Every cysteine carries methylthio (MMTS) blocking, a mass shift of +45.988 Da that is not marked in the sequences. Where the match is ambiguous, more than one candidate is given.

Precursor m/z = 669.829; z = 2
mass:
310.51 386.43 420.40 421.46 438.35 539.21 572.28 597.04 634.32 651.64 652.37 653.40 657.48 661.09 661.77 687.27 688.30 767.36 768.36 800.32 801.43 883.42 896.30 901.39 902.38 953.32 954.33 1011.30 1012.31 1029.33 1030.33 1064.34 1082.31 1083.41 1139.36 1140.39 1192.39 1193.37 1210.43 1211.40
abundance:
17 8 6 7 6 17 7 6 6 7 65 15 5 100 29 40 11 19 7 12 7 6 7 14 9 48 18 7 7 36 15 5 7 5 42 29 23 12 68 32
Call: KAGEGEDLTQYK (prob. 0.99)
Calculated monoisotopic mass: 1337.6463 Da
Bonds covered: 11 of 11
Protein's organism: Bemisia tabaci
Measured neutral mass: 1337.643 Da
Residues whose order the peaks leave open: none
Assignments: b4 at 386.43; y3 at 438.35; y4 at 539.21; b6 at 572.28; y5-H2O at 634.32; y5 at 652.37; y5 13C at 653.40; p-H2O^2 at 661.09; p-NH3^2 at 661.77; b7 at 687.27; b7 13C at 688.30; y6 at 767.36; y6 13C at 768.36; b8 at 800.32; b8 13C at 801.43; b9-H2O at 883.42; y7 at 896.30; b9 at 901.39; b9 13C at 902.38; y8 at 953.32; y8 13C at 954.33; b10-H2O at 1011.30; b10 at 1029.33; b10 13C at 1030.33; y9-H2O at 1064.34; y9 at 1082.31; y9 13C at 1083.41; y10 at 1139.36; y10 13C at 1140.39; b11 at 1192.39; b11 13C at 1193.37; y11 at 1210.43; y11 13C at 1211.40

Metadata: The sample analysed here came from Bemisia tabaci. Recorded for this sample: material: whole adult insects; medium: cotton seedlings. The protease here was trypsin. The experiment used LTQ Orbitrap Velos as its mass spectrometer. Fragment masses are of low resolution, good to about 0.5 m/z.